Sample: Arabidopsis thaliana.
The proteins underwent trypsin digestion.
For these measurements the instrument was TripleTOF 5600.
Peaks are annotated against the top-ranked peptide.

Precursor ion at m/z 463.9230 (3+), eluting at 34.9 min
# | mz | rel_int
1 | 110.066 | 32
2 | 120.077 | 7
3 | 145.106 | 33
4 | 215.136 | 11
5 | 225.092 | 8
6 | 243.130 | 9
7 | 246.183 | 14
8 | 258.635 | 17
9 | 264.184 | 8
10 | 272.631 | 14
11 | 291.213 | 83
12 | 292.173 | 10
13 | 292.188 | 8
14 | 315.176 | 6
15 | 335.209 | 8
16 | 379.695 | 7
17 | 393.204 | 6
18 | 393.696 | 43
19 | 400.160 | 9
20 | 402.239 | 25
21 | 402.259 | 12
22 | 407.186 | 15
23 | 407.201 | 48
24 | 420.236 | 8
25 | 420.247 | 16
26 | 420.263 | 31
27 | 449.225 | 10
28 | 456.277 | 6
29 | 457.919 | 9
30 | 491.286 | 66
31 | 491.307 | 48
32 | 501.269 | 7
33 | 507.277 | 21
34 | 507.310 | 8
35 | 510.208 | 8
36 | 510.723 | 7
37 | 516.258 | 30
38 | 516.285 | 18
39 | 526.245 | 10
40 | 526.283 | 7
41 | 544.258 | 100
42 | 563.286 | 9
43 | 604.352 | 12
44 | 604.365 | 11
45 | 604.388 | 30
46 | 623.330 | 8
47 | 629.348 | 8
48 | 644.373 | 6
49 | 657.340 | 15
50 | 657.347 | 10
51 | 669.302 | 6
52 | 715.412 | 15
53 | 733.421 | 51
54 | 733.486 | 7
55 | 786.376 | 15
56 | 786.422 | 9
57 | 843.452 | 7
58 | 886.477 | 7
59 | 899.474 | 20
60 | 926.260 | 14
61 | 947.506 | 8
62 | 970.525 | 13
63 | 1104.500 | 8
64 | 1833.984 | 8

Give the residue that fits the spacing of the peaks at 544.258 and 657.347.
The distance between the peaks is 113.089, which fits the residue mass of leucine or isoleucine (L/I), 113.084.

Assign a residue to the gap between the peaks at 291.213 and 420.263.
Peak-to-peak difference 129.050; matches glutamate (E), residue mass 129.043.

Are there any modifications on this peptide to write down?
Yes, this peptide carries an iTRAQ 4-plex tag on the N-terminus and an iTRAQ 4-plex tag on K9.

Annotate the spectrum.
120.08 imm. F | 215.14 int. IE-CO | 243.13 int. IE | 264.18 a1 | 272.63 b3++ | 291.21 y1 | 292.17 b1 | 393.70 b5++ | 402.24 y2-H2O | 407.20 b2 | 420.26 y2 | 457.92 p-H2O+++ | 491.29 y3 | 516.26 a3 | 526.25 b3-H2O | 544.26 b3 | 604.39 y4 | 629.35 a4 | 657.35 b4 | 715.41 y5-H2O | 733.42 y5 | 786.38 b5 | 899.47 b6 | 970.53 b7

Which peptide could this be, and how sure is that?
(itraq4)-FDHIELAEK(itraq4) (prob. 0.99)

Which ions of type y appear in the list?
y1, y2, y3, y4 and y5.

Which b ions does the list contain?
b1, b2, b3, b4, b5, b6 and b7.